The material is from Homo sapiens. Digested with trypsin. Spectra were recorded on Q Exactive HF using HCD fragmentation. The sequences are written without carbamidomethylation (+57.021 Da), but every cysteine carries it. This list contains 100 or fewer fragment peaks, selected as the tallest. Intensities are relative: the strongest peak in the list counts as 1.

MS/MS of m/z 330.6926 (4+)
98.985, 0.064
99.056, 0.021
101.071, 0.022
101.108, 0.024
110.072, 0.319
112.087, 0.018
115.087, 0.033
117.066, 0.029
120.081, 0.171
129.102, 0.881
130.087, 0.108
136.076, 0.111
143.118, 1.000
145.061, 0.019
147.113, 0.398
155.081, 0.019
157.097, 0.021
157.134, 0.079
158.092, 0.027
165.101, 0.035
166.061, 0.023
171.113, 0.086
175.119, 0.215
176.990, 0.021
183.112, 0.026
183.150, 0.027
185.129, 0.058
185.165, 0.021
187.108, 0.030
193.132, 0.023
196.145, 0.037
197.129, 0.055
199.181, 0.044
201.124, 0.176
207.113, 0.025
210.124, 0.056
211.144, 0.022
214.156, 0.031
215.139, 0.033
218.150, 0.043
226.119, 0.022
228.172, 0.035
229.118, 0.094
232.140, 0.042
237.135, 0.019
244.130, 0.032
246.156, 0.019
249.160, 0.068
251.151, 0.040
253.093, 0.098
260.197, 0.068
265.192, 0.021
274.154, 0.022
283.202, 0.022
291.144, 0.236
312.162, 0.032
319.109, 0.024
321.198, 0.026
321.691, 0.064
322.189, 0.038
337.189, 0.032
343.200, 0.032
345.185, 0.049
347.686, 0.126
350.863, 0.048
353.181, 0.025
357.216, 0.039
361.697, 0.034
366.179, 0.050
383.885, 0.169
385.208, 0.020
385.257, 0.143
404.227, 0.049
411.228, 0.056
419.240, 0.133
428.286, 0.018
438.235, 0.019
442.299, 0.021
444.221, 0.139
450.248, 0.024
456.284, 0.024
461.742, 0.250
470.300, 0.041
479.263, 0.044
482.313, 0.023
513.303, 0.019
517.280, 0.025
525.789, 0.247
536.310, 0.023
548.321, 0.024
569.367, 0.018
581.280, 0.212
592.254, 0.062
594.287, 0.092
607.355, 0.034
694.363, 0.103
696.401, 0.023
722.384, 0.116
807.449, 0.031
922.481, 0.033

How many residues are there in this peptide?
It has 12 residues.

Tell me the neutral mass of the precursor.
The neutral mass is 1318.741 Da, from (m/z − 1.00728) × 4.

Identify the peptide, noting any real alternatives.
GIVKDIIHDPGR
Probability: 0.99
Lower-ranked matches: none in contention

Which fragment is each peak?
101.108 = imm(K), 110.072 = imm(H), 112.087 = imm(R-NH3), 143.118 = a2, 155.081 = internal PG, 158.092 = y1-NH3, 165.101 = y3 2+, 171.113 = b2, 175.119 = y1, 201.124 = internal DI-CO, 228.172 = internal VK, 229.118 = internal DI, 232.140 = y2, 244.130 = internal KD, 251.151 = internal IH, 253.093 = internal HD, 291.144 = y5 2+, 343.200 = internal VKD, 347.686 = y6 2+, 350.863 = y9 3+, 357.216 = internal KDI, 366.179 = internal IHD, 383.885 = y10 3+, 404.227 = y7 2+, 444.221 = y4, 456.284 = internal IVKD, 461.742 = y8 2+, 470.300 = internal KDII, 479.263 = internal DIIH, 513.303 = b5, 517.280 = y9-NH3 2+, 525.789 = y9 2+, 581.280 = y5, 694.363 = y6, 807.449 = y7, 922.481 = y8